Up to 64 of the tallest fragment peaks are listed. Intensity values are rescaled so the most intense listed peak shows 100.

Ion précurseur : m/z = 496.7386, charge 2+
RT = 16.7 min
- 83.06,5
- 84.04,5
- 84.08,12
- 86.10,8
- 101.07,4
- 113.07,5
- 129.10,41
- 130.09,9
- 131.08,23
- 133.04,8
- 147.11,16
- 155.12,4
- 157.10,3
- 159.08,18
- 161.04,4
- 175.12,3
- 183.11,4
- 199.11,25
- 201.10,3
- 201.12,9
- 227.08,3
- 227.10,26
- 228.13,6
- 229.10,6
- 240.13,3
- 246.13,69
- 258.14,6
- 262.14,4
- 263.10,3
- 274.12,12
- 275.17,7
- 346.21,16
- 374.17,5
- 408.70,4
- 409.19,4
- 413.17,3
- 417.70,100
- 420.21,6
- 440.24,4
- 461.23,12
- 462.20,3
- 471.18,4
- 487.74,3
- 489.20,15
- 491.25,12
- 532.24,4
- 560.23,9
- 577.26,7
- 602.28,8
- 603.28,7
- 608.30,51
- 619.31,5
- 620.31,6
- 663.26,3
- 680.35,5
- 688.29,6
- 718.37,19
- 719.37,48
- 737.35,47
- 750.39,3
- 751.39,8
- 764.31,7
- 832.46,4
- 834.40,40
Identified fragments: 417.70: y7++; 608.30: y5; 737.35: y6; 129.10: y1-H2O; 834.40: y7; 227.10: int PE; 199.11: int PE-CO; 131.08: a2; 159.08: b2; 147.11: y1; 346.21: y3; 489.20: int PEFD; 84.08: immonium K-NH3; 461.23: y4; 130.09: y1-NH3; 560.23: int PEFDA; 275.17: y2; 688.29: int PEFDAQ; 258.14: y2-NH3; 228.13: a3; 84.04: immonium E-H2O; 409.19: y7-NH3++; 532.24: b5; 408.70: y7-H2O++; 101.07: immonium Q; 462.20: int FDAQ; 263.10: int FD
Top hit: ASPEFDAQK (confidence 0.99)
Theoretical neutral mass: 991.4611 Da
Precursor mass error: +1.6 ppm
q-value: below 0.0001
From protein: Acyltransferase domain-containing protein (TGME49_240860, A0A125YWP9)
Taxon: Toxoplasma gondii
Residues the ladder does not order: A1-S2
Probable co-eluting peptide: C[+57.0215]IVQAGTDK, charge 2, m/z 496.25; its peaks: 262.14: y2; 274.12: b2; 420.21: y4; 491.25: y5; 619.31: y6; 718.37: y7

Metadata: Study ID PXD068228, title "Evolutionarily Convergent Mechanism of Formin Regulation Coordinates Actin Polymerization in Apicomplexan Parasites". Sample: Toxoplasma gondii ME49. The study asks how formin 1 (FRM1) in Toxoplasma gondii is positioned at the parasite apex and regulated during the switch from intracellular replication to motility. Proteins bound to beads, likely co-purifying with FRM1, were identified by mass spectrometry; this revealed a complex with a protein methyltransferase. Recorded for this sample: strain: ME49; extract: in-gel tryptic digest. enzyme=trypsin. Measurements were performed with Orbitrap Eclipse as the instrument.